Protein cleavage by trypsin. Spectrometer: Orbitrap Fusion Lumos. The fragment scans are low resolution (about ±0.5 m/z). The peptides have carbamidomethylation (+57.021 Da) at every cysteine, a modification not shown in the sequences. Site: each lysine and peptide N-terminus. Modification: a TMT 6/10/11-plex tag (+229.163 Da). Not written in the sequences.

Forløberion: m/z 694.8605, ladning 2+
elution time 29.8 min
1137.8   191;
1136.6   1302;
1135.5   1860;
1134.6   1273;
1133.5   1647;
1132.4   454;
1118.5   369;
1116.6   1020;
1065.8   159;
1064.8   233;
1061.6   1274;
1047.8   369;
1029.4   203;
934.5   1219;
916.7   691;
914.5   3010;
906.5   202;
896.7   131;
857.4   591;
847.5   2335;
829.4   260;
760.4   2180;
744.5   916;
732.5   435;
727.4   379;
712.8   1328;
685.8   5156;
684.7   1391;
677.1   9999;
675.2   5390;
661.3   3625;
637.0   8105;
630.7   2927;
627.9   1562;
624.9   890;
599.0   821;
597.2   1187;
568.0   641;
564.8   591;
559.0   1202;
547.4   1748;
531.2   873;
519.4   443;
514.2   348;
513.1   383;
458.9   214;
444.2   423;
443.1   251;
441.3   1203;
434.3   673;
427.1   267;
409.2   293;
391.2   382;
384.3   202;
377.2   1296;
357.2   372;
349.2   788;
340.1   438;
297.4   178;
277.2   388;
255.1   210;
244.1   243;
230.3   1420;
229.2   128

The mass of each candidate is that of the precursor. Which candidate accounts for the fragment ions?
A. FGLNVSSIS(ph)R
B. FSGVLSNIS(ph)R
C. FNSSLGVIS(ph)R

FGLNVSSIS(ph)R, listed as A. The matched b and y ions number 8 for A, 4 for B and 3 for C.

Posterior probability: 98%
Peak identities: 685.8 parent-H2O^2+; 661.3 b4; 914.5 y9-H3PO4; 847.5 b6; 760.4 b5; 547.4 b3; 377.2 b1; 934.5 b7; 1116.6 b9-H3PO4; 744.5 y7-H3PO4; 531.2 y5-H3PO4; 349.2 a1; 434.3 b2; 857.4 y8-H3PO4; 519.4 a3; 732.5 a5; 444.2 y4-H3PO4; 357.2 y3-H3PO4; 829.4 b6-H2O; 244.1 y2-H3PO4; 906.5 a7